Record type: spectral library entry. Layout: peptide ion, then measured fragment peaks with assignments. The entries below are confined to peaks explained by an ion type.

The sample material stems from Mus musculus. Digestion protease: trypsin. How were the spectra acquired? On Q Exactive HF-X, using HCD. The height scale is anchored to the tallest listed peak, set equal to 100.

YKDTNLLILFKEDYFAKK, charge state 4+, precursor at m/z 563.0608
peak 199.181 / 67 internal LL-CO
peak 200.139 / 22 internal AK
peak 227.175 / 50 internal LL
peak 275.208 / 23 y2
peak 276.171 / 25 internal FK
peak 331.124 / 15 internal DTN
peak 346.245 / 18 y3
peak 444.208 / 16 internal DTNL
peak 588.308 / 61 y9(2+)
peak 622.277 / 47 b5
peak 644.850 / 69 y10(2+)
peak 656.379 / 24 y5
peak 701.393 / 84 y11(2+)
peak 718.342 / 32 b6-NH3
peak 735.366 / 100 b6
peak 831.426 / 12 b7-NH3
peak 848.449 / 30 b7
peak 882.434 / 16 y7-H2O
peak 900.445 / 66 y7
peak 961.534 / 6 b8
peak 1028.540 / 52 y8
peak 1175.611 / 39 y9
peak 1288.696 / 8 y10
Certainty: 0.99

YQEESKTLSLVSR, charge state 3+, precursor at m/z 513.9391
peak 136.076 / 100 imm(Y)
peak 175.119 / 19 y1
peak 201.123 / 6 internal LS
peak 216.134 / 11 internal SK
peak 262.151 / 6 y2
peak 275.103 / 6 b2-NH3
peak 292.130 / 11 b2
peak 361.220 / 11 y3
peak 474.303 / 8 y4
peak 495.798 / 4 y9(2+)
peak 561.336 / 26 y5
peak 615.837 / 9 y11-H2O(2+)
peak 624.843 / 9 y11(2+)
peak 674.419 / 14 y6
peak 680.361 / 13 y12-NH3(2+)
peak 775.470 / 18 y7
peak 866.382 / 1 b7
peak 903.556 / 2 y8
peak 990.592 / 3 y9
peak 1119.634 / 1 y10
Certainty: 0.99

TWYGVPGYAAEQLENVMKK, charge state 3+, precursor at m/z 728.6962
peak 159.092 / 19 imm(W)
peak 260.140 / 79 a2
peak 288.134 / 54 b2
peak 318.145 / 17 internal PGY
peak 389.181 / 12 internal PGYA
peak 789.404 / 100 y14(2+)
peak 858.441 / 34 y16-H2O(2+)
peak 861.488 / 10 y7
peak 972.514 / 7 y8-NH3
peak 989.543 / 9 y8
peak 1118.585 / 14 y9
peak 1189.626 / 18 y10
peak 1260.659 / 16 y11
peak 1423.734 / 3 y12
peak 1480.765 / 6 y13
peak 1577.809 / 12 y14
Certainty: 0.99

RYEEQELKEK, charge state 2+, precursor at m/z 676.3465
peak 102.055 / 6 imm(E)
peak 129.103 / 100 y1-H2O
peak 130.087 / 9 y1-NH3
peak 147.113 / 22 y1
peak 258.145 / 33 y2-H2O
peak 276.156 / 36 y2
peak 371.230 / 3 internal ELK
peak 386.239 / 3 y3-H2O
peak 404.251 / 15 y3
peak 449.213 / 5 b3
peak 517.335 / 12 y4
peak 578.260 / 9 b4
peak 594.289 / 12 b9-H2O(2+)
peak 603.294 / 37 b9(2+)
peak 667.840 / 23 prec-NH3(2+)
peak 706.317 / 8 b5
peak 818.327 / 3 b6-NH3
peak 835.358 / 40 b6
peak 920.445 / 9 a7
peak 948.443 / 41 b7
peak 1076.539 / 36 b8
peak 1177.567 / 2 y9-H2O
peak 1205.583 / 11 b9
Certainty: 0.99

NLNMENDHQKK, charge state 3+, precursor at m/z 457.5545
peak 110.072 / 40 imm(H)
peak 129.103 / 100 y1-H2O
peak 147.113 / 36 y1
peak 200.139 / 63 a2
peak 228.135 / 12 b2
peak 275.207 / 10 y2
peak 572.263 / 13 y9(2+)
peak 628.799 / 37 y10(2+)
peak 769.388 / 10 y6
Certainty: 0.99